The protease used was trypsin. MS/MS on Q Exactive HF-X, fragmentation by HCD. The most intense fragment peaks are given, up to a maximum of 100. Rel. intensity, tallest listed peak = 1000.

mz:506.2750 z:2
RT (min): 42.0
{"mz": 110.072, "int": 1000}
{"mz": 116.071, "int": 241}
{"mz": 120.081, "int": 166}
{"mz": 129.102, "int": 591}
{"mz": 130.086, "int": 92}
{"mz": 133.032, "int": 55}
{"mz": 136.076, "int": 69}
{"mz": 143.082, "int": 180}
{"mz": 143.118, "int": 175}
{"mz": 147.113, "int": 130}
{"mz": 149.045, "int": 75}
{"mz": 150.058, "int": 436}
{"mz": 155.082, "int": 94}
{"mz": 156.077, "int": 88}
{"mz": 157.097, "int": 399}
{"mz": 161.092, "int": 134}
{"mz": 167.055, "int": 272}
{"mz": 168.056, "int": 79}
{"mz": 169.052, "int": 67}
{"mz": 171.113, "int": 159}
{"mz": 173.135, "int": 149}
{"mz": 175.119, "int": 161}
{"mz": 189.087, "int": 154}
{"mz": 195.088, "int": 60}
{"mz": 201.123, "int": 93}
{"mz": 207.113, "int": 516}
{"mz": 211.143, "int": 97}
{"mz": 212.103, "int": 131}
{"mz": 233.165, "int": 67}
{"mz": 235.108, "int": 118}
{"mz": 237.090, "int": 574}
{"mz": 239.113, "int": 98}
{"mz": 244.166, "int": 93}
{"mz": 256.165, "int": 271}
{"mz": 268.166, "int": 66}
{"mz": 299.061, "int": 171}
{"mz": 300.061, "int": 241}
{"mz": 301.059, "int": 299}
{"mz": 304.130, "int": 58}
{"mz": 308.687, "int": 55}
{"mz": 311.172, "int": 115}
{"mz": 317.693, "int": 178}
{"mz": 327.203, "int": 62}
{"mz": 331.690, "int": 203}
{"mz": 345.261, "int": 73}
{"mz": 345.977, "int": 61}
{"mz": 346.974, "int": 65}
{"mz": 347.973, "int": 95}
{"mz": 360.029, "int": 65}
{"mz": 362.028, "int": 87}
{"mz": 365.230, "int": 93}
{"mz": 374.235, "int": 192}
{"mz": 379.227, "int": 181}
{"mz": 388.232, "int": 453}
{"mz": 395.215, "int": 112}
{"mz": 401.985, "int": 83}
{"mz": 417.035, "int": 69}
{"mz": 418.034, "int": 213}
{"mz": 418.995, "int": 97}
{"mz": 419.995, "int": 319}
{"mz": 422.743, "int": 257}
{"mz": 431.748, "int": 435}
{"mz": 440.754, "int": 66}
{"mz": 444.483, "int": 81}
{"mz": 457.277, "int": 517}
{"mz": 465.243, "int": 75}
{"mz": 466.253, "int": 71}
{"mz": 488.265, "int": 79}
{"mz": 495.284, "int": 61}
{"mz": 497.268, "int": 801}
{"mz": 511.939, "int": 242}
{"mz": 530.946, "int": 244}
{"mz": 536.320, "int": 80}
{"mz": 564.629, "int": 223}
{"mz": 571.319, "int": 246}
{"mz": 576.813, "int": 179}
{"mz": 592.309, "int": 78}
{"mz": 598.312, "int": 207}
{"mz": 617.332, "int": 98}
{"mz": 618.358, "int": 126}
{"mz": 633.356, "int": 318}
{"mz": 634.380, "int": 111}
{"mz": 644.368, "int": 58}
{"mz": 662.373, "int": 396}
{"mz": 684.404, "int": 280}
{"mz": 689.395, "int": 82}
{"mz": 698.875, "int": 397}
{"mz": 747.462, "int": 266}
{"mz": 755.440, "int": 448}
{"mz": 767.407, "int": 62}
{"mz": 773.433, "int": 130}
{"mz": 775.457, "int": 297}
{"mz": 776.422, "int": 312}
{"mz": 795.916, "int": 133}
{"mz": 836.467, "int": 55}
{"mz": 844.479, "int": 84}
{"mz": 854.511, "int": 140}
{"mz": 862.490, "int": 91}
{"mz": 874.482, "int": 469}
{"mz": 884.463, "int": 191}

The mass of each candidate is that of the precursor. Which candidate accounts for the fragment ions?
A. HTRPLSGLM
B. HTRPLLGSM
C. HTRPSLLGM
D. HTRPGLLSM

Option D. Count the b and y ions that match: 8 for A, 11 for B, 8 for C and 13 for D.

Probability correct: 0.98
Peak identities:
110.07	imm. H
150.06	y1
237.09	y2
239.11	b2
268.17	int. PGL
331.69	b6++
379.23	b7-H2O++
388.23	b7++
395.22	b3
422.74	b8-H2O++
431.75	b8++
497.27	prec-H2O++
617.33	y6
634.38	a6
644.37	b6-H2O
662.37	b6
747.46	a7
773.43	y7
775.46	b7
844.48	b8-H2O
862.49	b8
874.48	y8